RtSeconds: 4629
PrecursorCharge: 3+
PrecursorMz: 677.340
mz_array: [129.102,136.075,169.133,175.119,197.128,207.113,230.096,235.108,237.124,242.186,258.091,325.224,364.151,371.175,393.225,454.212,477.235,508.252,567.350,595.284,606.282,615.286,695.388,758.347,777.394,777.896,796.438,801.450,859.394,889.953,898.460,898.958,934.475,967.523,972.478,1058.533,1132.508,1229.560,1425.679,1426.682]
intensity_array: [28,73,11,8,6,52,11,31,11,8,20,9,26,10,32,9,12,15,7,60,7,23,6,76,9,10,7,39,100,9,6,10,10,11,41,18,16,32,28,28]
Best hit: YAELKPVPC(cam)LTYSDAFR
Est. probability: 99%
PTMs: carbamidomethylation on C9
Elemental formula: C93H140N22O27S
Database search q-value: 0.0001
Species: Pisum sativum
Fragment annotation:
136.075,imm Y
169.133,int(PV-CO)
175.119,y1
197.128,int(PV)
207.113,a2
230.096,int(PC(cam)-CO)
235.108,b2
242.186,int(LK)
258.091,int(PC(cam))
325.224,int(KPV)
364.151,b3
371.175,int(PC(cam)L)
393.225,y3
454.212,int(PVPC(cam))
477.235,b4
508.252,y4
595.284,y5
606.282,y10-H2O++
615.286,y10++
758.347,y6
777.394,y13++
777.896,y13++ isotope
801.450,b7
859.394,y7
898.460,y15++
898.958,y15++ isotope
972.478,y8
1058.533,b9
1132.508,y9
1229.560,y10
1425.679,y12
1426.682,y12 isotope

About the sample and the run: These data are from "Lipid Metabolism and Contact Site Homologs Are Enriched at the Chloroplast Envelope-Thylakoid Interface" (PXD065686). Species: Lathyrus oleraceus. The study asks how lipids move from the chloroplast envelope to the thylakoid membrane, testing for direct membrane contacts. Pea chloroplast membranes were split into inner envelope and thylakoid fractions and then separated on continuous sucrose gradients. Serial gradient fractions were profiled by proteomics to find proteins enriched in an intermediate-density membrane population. Sample conditions: material: chloroplast membrane fraction; extract: sucrose gradient membrane fraction, in-gel tryptic digest. The protein sample was treated with trypsin for digestion. The experiment used Orbitrap Eclipse as its mass spectrometer.